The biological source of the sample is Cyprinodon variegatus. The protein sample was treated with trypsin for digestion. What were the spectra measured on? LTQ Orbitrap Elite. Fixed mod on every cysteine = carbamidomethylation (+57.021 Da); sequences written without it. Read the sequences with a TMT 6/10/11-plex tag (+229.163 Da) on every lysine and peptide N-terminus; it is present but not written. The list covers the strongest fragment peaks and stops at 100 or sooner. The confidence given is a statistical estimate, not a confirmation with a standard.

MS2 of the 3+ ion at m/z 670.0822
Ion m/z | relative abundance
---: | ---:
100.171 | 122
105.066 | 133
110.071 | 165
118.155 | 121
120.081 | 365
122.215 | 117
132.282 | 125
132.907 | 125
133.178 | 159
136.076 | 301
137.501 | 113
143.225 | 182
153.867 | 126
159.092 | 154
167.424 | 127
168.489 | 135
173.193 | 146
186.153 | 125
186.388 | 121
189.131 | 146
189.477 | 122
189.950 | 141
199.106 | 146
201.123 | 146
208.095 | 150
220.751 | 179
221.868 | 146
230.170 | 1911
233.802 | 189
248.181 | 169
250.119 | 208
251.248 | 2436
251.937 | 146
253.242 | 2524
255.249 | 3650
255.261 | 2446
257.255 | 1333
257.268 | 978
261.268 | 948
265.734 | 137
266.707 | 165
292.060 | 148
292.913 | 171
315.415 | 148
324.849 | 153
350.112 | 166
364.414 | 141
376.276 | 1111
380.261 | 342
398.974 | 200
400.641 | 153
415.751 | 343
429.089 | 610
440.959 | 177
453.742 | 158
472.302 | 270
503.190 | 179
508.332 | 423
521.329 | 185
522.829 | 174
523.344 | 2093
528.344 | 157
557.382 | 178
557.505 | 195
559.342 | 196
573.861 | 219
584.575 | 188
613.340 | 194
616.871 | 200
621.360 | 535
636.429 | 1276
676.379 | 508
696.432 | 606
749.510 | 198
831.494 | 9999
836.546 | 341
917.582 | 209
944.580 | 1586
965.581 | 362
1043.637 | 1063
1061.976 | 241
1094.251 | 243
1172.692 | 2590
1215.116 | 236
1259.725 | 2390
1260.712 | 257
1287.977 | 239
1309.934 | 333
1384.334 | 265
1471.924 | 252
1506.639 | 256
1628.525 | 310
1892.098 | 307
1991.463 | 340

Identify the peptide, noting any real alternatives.
1) KEDIVESIIFK	very high, 99%

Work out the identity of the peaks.
imm F 120.08
int(SI) 201.12
tag ion 230.17
y1 376.28
y2 523.34
b7-H2O++ 621.36
y3 636.43
y4 749.51
b3 831.49
y5 836.55
b4 944.58
y6 965.58
b5 1043.64
b6 1172.69
b7 1259.73

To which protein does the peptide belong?
Ataxin 2 (A0A3Q2EGS9), residues 109 to 119 (shared; other genes: 3).